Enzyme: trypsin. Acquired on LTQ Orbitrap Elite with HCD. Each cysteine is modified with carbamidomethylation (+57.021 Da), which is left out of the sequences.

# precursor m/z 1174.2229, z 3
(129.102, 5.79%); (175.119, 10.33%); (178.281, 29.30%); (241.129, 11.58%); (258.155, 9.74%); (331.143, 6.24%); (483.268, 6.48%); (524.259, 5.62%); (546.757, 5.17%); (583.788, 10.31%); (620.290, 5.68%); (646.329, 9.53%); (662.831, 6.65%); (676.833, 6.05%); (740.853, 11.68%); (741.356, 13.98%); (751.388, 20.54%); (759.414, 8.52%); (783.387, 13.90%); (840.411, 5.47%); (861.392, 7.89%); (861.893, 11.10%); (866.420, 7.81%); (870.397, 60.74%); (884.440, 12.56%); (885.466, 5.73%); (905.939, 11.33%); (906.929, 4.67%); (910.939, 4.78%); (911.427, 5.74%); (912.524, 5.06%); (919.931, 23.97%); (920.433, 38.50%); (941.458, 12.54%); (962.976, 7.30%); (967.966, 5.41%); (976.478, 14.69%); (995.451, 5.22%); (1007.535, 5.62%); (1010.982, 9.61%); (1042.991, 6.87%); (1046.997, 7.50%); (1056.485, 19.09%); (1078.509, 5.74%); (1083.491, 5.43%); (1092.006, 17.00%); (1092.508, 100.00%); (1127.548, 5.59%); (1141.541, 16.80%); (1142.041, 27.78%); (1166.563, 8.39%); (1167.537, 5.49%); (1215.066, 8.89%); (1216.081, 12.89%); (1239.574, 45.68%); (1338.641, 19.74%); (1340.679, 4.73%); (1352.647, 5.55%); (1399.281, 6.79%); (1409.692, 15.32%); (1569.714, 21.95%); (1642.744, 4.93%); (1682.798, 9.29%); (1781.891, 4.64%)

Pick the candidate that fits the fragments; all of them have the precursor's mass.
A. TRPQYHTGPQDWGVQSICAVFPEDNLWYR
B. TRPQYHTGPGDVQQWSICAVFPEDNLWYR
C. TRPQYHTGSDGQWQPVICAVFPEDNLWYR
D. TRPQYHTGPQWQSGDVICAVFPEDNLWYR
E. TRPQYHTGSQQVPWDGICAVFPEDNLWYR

Which one? D, TRPQYHTGPQWQSGDVICAVFPEDNLWYR. The number of matched b and y ions is 27 for A, 25 for B, 28 for C, 31 for D and 26 for E.

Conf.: 99%
Ions assigned:
175.119	y1+
241.129	b2-NH3+
258.155	b2+
331.143	internal-CAV
483.268	b4+
524.259	y3+
546.757	y8++
583.788	b10++
620.290	y9++
646.329	b5+
676.833	b11++
740.853	b12++
741.356	b12++ isotope
751.388	y5+
783.387	b6+
861.392	b15-H2O++
861.893	b15-NH3++
866.420	y6+
870.397	b15++
884.440	b7+
911.427	b16-NH3++
919.931	b16++
920.433	b16++ isotope
941.458	b8+
967.966	b17-NH3++
976.478	b17++
995.451	y7+
1056.485	b18++
1083.491	b19-NH3++
1092.006	b19++
1092.508	y8+
1141.541	b20++
1142.041	b20++ isotope
1166.563	b10+
1215.066	b21++
1239.574	y9+
1338.641	y10+
1352.647	b11+
1409.692	y11+
1569.714	y12+
1682.798	y13+